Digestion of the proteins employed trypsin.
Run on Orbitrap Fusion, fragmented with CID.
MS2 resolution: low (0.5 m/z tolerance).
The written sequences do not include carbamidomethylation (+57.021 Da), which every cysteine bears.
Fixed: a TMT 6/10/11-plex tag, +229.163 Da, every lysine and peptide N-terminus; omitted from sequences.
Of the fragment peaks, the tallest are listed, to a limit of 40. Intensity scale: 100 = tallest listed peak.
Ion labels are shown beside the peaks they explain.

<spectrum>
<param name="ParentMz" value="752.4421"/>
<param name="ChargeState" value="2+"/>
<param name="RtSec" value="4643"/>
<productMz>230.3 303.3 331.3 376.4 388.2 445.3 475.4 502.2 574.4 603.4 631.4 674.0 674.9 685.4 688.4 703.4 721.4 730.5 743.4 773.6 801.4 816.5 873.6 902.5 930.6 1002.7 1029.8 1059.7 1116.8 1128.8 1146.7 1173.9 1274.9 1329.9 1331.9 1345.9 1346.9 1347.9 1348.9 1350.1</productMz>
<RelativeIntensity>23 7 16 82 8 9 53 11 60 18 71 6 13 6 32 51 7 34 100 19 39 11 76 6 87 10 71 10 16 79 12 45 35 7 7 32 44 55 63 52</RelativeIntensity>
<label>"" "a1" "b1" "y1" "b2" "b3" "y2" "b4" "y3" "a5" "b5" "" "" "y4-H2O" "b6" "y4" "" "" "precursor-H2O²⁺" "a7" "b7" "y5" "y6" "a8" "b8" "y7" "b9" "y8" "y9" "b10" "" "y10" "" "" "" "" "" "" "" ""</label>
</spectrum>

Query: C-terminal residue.
Lysine [K].

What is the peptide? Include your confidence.
1. TGGGEGIEVVK 99%

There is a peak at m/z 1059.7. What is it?
For m/z 1059.7, the assignment is y8: the last 8 residues (GEGIEVVK), charge 1+.

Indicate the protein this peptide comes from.
Dynein heavy chain, cytoplasmic (PAPYR_1884, A0ABQ8UVI2), residues 4843 to 4853.

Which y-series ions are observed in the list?
y1, y2, y3, y4, y5, y6, y7, y8, y9 and y10.